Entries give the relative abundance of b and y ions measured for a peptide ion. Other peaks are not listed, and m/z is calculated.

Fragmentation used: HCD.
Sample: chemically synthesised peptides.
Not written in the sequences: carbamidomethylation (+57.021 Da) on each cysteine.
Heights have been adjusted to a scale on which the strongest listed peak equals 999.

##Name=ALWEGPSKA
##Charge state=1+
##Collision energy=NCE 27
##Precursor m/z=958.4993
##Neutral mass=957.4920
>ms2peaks
402.235	511 = y4
459.256	999 = y5
500.250	97 = b4
557.272	209 = b5
588.299	353 = y6
741.357	128 = b7
774.378	500 = y7
869.452	633 = b8

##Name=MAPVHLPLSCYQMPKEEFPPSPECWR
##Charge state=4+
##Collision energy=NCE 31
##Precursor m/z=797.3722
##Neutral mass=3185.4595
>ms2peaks
175.119	130 = y1
203.085	49 = b2
374.166	296 = y5(2+)
466.208	150 = y7(2+)
514.735	999 = y8(2+)
521.229	91 = y3
536.265	86 = b5
649.349	303 = b6
699.339	39 = b12(2+)
747.324	576 = y5
829.885	39 = y13(2+)
834.356	272 = y6
859.486	124 = b8
895.405	40 = y14(2+)
931.409	887 = y7
941.954	41 = b16(2+)
946.518	82 = b9
1006.476	168 = b17(2+)
1028.462	215 = y8
1080.010	173 = b18(2+)
1106.549	83 = b10
1269.612	43 = b11
1397.670	97 = b12
1528.711	104 = b13

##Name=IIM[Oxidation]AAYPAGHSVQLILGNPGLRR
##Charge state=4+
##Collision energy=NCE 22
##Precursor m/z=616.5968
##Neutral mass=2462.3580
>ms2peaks
175.119	14 = y1
227.175	243 = b2
374.211	153 = b3
445.248	37 = b4
516.285	57 = b5
521.263	10 = b10(2+)
595.680	200 = y17(3+)
650.034	182 = y18(3+)
673.713	150 = y19(3+)
679.348	28 = b6
697.392	450 = y20(3+)
711.931	27 = y13(2+)
712.421	23 = y6
746.404	999 = y21(3+)
784.099	32 = y22(3+)
808.971	25 = y15(2+)
893.016	146 = y17(2+)
974.547	24 = y18(2+)
1010.066	10 = y19(2+)

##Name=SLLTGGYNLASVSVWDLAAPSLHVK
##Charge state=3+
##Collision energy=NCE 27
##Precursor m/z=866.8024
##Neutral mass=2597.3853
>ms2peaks
147.113	41 = y1
201.123	665 = b2
246.181	26 = y2
314.207	342 = b3
383.240	93 = y3
415.255	223 = b4
472.277	36 = b5
618.840	92 = y11(2+)
680.409	783 = y6
692.361	39 = b7
751.446	508 = y7
804.941	49 = y15(2+)
822.483	480 = y8
840.459	137 = y16(2+)
897.001	32 = y17(2+)
919.488	40 = b9
935.567	228 = y9
954.023	144 = y18(2+)
990.525	39 = b10
1035.555	156 = y19(2+)
1050.594	345 = y10
1064.065	173 = y20(2+)
1092.576	810 = y21(2+)
1143.100	999 = y22(2+)
1199.642	396 = y23(2+)
1236.674	429 = y11
1335.742	93 = y12
1422.774	356 = y13
1521.842	39 = y14
1608.874	142 = y15
1679.911	48 = y16

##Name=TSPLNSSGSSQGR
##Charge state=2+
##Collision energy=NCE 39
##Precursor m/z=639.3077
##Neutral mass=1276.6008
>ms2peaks
175.119	107 = y1
189.087	71 = b2
232.140	57 = y2
286.140	10 = b3
360.199	35 = y3
447.231	66 = y4
534.263	64 = y5
545.268	86 = y11(2+)
591.284	303 = y6
678.317	419 = y7
765.349	610 = y8
879.391	999 = y9
992.476	360 = y10
1089.528	219 = y11

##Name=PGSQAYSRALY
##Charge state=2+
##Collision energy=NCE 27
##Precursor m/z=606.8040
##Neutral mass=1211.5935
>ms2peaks
155.081	195 = b2
182.081	163 = y1
242.114	131 = b3
295.165	80 = y2
370.172	208 = b4
424.206	59 = b8(2+)
441.209	157 = b5
459.725	362 = b9(2+)
516.267	999 = b10(2+)
522.303	61 = y4
604.273	53 = b6
609.336	275 = y5
772.399	518 = y6
843.436	576 = y7
918.443	102 = b9
971.495	160 = y8
1031.527	108 = b10
1058.526	279 = y9
1115.548	476 = y10

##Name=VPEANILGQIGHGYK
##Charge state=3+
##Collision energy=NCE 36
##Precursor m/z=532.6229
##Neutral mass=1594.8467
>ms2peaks
147.113	152 = y1
197.128	129 = b2
252.632	43 = y4(2+)
281.143	38 = y5(2+)
310.176	60 = y2
326.171	45 = b3
337.685	52 = y6(2+)
367.198	280 = y3
397.208	34 = b4
430.225	82 = y8(2+)
486.767	39 = y9(2+)
504.257	227 = y4
511.251	333 = b5
561.278	661 = y5
624.335	354 = b6
635.849	24 = y12(2+)
674.362	436 = y6
700.370	22 = y13(2+)
737.419	28 = b7
748.896	33 = y14(2+)
794.441	19 = b8
802.421	71 = y7
859.442	999 = y8
972.526	369 = y9
1085.610	61 = y10
1199.653	35 = y11
1270.690	44 = y12

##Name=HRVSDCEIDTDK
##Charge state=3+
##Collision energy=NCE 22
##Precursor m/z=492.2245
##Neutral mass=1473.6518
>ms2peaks
147.113	209 = y1
147.587	34 = b2(2+)
197.121	15 = b3(2+)
240.638	32 = b4(2+)
262.140	47 = y2
294.167	46 = b2
296.153	53 = y5(2+)
298.151	532 = b5(2+)
363.187	471 = y3
378.166	204 = b6(2+)
440.689	79 = y7(2+)
442.688	593 = b7(2+)
478.214	322 = y4
499.230	260 = b8(2+)
556.743	999 = b9(2+)
591.298	265 = y5
595.295	75 = b5
607.267	82 = b10(2+)
664.780	522 = b11(2+)
669.304	78 = y11(2+)
720.341	122 = y6
880.372	155 = y7
884.368	98 = b7
1181.499	19 = y10